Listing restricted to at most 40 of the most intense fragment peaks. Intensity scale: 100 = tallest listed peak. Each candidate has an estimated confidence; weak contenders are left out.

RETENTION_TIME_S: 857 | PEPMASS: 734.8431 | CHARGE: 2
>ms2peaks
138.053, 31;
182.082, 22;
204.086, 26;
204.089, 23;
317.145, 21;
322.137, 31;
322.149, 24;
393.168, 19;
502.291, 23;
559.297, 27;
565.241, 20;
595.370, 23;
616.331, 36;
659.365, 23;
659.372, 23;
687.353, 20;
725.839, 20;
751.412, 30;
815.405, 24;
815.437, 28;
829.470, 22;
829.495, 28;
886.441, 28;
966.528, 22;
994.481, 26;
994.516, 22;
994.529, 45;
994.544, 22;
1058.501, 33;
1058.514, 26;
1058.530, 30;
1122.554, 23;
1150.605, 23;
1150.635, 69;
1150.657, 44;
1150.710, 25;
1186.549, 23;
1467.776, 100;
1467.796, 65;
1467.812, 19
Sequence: RM[+15.9949]VVGGAQAGDAGTY - 99%
Mods: oxidation on M2
Molecular formula: C60H97N19O22S
Calculated monoisotopic mass: 1467.6776 Da
Share of listed intensity explained: 28%
Backbone bonds with an ion: 8 of 14
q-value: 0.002
Protein match: Immunoglobulin superfamily member 8 (IGSF8, Q969P0)
Location: 254-268
Neutral mass: 1467.672 Da
Annotated peaks: 182.082 y1 | 322.137 y3-H2O | 393.168 y4-H2O | 559.297 b5 | 616.331 b6 | 687.353 b7 | 725.839 p-H2O^2 | 751.412 b8-CH4SO | 815.405 b8 | 886.441 b9 | 1058.501 b11 | 1122.554 b13-CH4SO | 1186.549 b13

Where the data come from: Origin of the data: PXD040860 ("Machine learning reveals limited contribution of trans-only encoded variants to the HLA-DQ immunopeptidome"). The sample was taken from Homo sapiens. The peptides were analyzed without enzymatic digestion. The experiment used TripleTOF 5600 as its mass spectrometer.